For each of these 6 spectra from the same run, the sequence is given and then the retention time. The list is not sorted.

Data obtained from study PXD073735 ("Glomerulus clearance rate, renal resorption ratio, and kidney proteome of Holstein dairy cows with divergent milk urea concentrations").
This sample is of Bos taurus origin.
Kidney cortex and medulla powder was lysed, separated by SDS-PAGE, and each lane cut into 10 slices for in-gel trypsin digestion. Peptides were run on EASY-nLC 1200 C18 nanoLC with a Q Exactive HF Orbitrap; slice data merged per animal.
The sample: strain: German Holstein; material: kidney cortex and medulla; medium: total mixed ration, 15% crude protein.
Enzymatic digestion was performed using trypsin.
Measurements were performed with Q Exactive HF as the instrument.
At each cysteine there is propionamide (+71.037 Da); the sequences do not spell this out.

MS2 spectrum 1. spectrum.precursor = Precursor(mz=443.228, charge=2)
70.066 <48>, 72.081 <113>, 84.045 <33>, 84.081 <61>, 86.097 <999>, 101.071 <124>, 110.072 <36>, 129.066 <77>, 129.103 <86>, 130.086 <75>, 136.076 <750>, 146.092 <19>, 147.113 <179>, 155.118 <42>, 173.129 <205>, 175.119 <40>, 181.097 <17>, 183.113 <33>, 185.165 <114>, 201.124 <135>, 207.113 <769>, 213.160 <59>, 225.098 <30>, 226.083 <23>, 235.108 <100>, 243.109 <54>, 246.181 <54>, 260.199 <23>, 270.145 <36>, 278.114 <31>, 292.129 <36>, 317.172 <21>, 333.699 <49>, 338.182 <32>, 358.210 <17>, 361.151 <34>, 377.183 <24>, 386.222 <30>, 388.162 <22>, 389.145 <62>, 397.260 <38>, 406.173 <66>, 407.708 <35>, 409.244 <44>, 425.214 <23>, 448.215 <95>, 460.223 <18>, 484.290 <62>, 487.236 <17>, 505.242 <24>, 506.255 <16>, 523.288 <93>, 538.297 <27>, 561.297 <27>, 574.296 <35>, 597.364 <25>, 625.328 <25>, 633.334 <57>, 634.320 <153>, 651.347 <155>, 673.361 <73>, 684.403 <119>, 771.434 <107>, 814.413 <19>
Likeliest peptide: AYQNYVK
Assignment confidence: 99%
Next best: -
Interpreted peaks: 147.113 is y1, 246.181 is y2, 409.244 is y3, 523.288 is y4, 651.347 is y5, 814.413 is y6, 407.708 is y6(2+), 235.108 is b2, 129.103 is y1-18, 130.086 is y1-17, 634.320 is y5-17, 207.113 is a2, 243.109 is internal QN, 278.114 is internal NY, 292.129 is internal YQ, 377.183 is internal NYV, 406.173 is internal YQN, 505.242 is internal QNYV, 72.081 is V immonium, 84.045 is Q-17 immonium, 84.081 is K-17 immonium, 101.071 is Q immonium, 136.076 is Y immonium
Probable second peptide in the scan: LSSLSHLK [z=2] - 201.124 is b2, 260.199 is y2, 484.290 is y4, 625.328 is b6, 684.403 is y6, 771.434 is y7
Retention time: 19.6 min

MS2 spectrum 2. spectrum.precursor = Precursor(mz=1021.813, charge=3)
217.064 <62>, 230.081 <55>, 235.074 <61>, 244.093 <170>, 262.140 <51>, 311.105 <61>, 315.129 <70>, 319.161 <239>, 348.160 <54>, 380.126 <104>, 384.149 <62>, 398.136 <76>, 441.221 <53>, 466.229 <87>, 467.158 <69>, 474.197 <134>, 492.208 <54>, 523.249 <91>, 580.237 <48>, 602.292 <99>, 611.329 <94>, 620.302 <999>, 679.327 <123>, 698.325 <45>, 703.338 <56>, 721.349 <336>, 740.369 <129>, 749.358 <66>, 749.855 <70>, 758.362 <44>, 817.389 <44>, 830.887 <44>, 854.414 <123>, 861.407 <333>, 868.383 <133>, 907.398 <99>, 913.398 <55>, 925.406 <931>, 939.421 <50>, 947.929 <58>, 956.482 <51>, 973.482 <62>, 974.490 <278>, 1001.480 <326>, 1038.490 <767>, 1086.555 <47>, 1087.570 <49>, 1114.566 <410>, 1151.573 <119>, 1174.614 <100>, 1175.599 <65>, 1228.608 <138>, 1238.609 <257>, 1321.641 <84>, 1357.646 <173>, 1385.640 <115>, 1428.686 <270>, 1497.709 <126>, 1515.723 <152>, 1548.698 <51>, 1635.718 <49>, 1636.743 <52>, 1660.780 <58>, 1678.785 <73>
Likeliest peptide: GVFHGIENFINEASYM[Oxidation]SILGM[Oxidation]TPGFGDK
Assignment confidence: 99%
Next best: -
Interpreted peaks: 262.140 is y2, 319.161 is y3, 466.229 is y4, 523.249 is y5, 620.302 is y6, 721.349 is y7, 868.383 is y8, 925.406 is y9, 1038.490 is y10, 1151.573 is y11, 1238.609 is y12, 1385.640 is y13, 1548.698 is y14, 441.221 is b4, 611.329 is b6, 740.369 is b7, 854.414 is b8, 1001.480 is b9, 1114.566 is b10, 1228.608 is b11, 1357.646 is b12, 679.327 is b12(2+), 1428.686 is b13, 1515.723 is b14, 758.362 is b14(2+), 1678.785 is b15, 602.292 is y6-18, 703.338 is y7-18, 861.407 is y9-64, 907.398 is y9-18, 974.490 is y10-64, 1087.570 is y11-64, 1174.614 is y12-64, 1321.641 is y13-64, 1497.709 is b14-18, 749.358 is b14-18(2+), 749.855 is b14-17(2+), 1660.780 is b15-18, 830.887 is b15-18(2+), 947.929 is b17-18(2+), 973.482 is a9, 217.064 is internal M[Oxidation]S-18, 235.074 is internal M[Oxidation]S, 244.093 is internal EN, 311.105 is internal YM[Oxidation], 315.129 is internal NEA, 348.160 is internal M[Oxidation]SI, 380.126 is internal SYM[Oxidation]-18, 398.136 is internal SYM[Oxidation], 474.197 is internal PGFGD
Retention time: 83.4 min

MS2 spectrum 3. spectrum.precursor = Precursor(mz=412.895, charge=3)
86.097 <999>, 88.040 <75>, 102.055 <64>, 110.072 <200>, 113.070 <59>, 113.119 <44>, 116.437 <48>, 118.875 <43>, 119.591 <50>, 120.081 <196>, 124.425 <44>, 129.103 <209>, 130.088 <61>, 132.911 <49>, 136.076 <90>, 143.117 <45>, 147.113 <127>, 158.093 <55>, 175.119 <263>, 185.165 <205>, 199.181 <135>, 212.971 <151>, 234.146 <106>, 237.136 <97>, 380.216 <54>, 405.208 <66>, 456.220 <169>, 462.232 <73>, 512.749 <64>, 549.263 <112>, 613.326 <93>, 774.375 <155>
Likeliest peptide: LLVHGPASGTER
Assignment confidence: 99%
Next best: -
Interpreted peaks: 175.119 is y1, 405.208 is y3, 462.232 is y4, 549.263 is y5, 774.375 is y8, 456.220 is y9(2+), 158.093 is y1-17, 199.181 is a2, 237.136 is internal VH, 86.097 is L/I immonium, 102.055 is E immonium, 110.072 is H immonium
Retention time: 23.9 min

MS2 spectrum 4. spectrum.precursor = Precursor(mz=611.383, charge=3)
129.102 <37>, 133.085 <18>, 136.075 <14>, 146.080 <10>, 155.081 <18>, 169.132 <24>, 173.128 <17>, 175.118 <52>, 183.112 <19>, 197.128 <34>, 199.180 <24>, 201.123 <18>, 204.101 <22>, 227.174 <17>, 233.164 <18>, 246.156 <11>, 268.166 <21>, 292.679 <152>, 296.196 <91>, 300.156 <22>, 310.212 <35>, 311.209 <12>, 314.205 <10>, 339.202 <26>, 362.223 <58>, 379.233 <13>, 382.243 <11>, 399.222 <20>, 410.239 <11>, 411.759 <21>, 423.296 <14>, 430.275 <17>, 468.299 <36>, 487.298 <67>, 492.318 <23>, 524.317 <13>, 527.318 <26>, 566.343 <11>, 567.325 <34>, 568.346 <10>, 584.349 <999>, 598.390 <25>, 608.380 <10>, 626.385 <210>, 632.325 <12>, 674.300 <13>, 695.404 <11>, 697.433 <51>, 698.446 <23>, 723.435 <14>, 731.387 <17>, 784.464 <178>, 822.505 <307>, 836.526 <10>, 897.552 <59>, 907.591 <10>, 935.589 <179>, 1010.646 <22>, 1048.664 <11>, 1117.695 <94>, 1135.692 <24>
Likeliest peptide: KVVEAVPVLLSIPGLAAR
Assignment confidence: 99%
Next best: -
Interpreted peaks: 175.118 is y1, 246.156 is y2, 430.275 is y4, 487.298 is y5, 584.349 is y6, 292.679 is y6(2+), 697.433 is y7, 784.464 is y8, 897.552 is y9, 527.318 is b5, 626.385 is b6, 723.435 is b7, 362.223 is b7(2+), 822.505 is b8, 411.759 is b8(2+), 935.589 is b9, 468.299 is b9(2+), 1048.664 is b10, 567.325 is y6-17, 310.212 is b3-17, 608.380 is b6-18, 1117.695 is b11-18, 598.390 is a6, 907.591 is a9, 155.081 is internal PG, 169.132 is internal VP-28, 173.128 is internal LS-28, 183.112 is internal LS-18, 197.128 is internal VP, 199.180 is internal LL-28, 201.123 is internal LS, 227.174 is internal LL, 268.166 is internal AVP, 296.196 is internal VPV, 300.156 is internal VEA, 314.205 is internal LLS, 339.202 is internal PGLA, 399.222 is internal VVEA, 410.239 is internal PGLAA, 423.296 is internal PVLL
Retention time: 79.0 min

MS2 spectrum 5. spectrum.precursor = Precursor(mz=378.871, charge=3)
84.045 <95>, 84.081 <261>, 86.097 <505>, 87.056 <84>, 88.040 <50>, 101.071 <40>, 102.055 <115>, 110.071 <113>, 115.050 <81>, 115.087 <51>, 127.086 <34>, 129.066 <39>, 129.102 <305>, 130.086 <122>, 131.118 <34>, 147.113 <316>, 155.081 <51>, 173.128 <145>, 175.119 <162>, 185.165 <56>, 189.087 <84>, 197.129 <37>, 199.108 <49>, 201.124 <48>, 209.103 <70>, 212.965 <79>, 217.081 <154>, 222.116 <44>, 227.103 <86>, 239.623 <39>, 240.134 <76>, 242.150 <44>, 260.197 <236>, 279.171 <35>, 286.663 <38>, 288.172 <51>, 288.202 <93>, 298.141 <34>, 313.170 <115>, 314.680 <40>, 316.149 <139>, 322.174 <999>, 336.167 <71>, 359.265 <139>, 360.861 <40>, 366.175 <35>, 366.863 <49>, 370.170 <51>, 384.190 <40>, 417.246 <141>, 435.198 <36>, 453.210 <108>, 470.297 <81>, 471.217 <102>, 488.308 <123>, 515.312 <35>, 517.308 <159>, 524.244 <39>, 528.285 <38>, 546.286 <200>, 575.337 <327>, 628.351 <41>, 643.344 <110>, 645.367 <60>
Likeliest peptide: EKGSSASEVLK
Assignment confidence: 99%
Next best: -
Interpreted peaks: 147.113 is y1, 260.197 is y2, 359.265 is y3, 488.308 is y4, 575.337 is y5, 288.172 is y5(2+), 129.102 is y1-18, 130.086 is y1-17, 470.297 is y4-18, 279.171 is y5-18(2+), 240.134 is b2-18, 298.141 is b3-17, 384.190 is b4-18, 471.217 is b5-18, 102.055 is a1, 316.149 is internal SEV, 84.045 is E-18 immonium, 84.081 is K-17 immonium, 86.097 is L/I immonium
Retention time: 15.0 min

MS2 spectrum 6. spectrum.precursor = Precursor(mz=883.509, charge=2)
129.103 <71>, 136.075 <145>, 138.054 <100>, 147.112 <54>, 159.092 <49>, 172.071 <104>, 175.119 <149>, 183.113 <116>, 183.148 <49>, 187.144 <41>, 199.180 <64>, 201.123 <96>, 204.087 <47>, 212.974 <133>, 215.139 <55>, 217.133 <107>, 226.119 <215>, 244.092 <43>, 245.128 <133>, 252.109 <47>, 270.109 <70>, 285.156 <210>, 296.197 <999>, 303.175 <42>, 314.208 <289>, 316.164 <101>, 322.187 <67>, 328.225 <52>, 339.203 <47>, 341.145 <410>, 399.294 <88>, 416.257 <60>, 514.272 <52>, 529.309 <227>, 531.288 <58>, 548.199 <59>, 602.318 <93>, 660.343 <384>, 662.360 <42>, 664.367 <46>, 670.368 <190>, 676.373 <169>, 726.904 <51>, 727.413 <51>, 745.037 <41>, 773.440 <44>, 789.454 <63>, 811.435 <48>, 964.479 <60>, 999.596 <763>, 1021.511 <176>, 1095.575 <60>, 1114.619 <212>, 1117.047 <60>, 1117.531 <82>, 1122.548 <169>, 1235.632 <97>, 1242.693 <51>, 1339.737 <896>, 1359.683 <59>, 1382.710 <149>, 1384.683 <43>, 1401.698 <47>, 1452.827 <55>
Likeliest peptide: VTIIPQDPILFPGSLR
Assignment confidence: 90%
Next best: -
Interpreted peaks: 175.119 is y1, 529.309 is y5, 676.373 is y6, 789.454 is y7, 999.596 is y9, 1114.619 is y10, 1242.693 is y11, 1339.737 is y12, 670.368 is y12(2+), 1452.827 is y13, 726.904 is y13(2+), 201.123 is b2, 314.208 is b3, 183.113 is b2-18, 296.197 is b3-18, 187.144 is internal TI-28, 215.139 is internal TI, 217.133 is internal FP-28, 226.119 is internal PQ, 244.092 is internal QD, 245.128 is internal FP, 328.225 is internal TII, 339.203 is internal IPQ, 341.145 is internal PQD, 664.367 is internal PQDPIL
Probable second peptide in the scan: GNLVFLTGSAQNIEFR [z=2] - 172.071 is b2, 285.156 is b3, 322.187 is y2, 531.288 is b5, 964.479 is y8, 1122.548 is y10, 1235.632 is y11, 1382.710 is y12
Retention time: 79.7 min